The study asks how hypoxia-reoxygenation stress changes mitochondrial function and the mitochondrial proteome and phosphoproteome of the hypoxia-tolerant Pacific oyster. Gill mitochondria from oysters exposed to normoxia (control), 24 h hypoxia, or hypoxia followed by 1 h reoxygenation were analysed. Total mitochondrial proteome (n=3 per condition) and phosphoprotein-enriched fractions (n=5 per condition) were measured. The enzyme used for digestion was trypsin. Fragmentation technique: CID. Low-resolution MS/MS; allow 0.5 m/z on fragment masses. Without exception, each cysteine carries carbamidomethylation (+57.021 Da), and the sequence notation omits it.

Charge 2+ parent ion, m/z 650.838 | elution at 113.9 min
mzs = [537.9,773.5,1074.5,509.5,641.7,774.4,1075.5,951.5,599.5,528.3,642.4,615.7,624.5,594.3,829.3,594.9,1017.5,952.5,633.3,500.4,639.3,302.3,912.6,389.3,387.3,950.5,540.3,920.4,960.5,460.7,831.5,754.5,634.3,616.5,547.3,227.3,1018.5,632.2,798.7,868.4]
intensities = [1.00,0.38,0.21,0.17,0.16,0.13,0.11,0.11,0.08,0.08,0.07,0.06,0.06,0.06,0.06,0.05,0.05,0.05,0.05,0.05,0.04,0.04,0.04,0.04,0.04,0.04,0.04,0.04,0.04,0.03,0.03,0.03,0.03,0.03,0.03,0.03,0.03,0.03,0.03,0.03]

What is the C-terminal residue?
Arginine, i.e. R.

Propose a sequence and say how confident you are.
1. LLGPFPEWEGR: 99%

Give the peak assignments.
y9^2	537.9
y6	773.5
y9	1074.5
y8^2	509.5
precursor-H2O^2	641.7
y6 M+1	774.4
y9 M+1	1075.5
b5	528.3
y10^2	594.3
y8	1017.5
a8	912.6
y6^2	387.3
y7	920.4
y7^2	460.7
b7	754.5
y4	547.3
b2	227.3
y8 M+1	1018.5

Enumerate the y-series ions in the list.
y4, y6, y7, y8, y9 and y10.

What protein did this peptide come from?
Glycogen debranching enzyme (A0A8W8NU04), residues 176 to 186; the same sequence is also encoded elsewhere (other genes: 1).

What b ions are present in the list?
b2, b5 and b7.

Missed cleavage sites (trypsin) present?
The peptide contains none.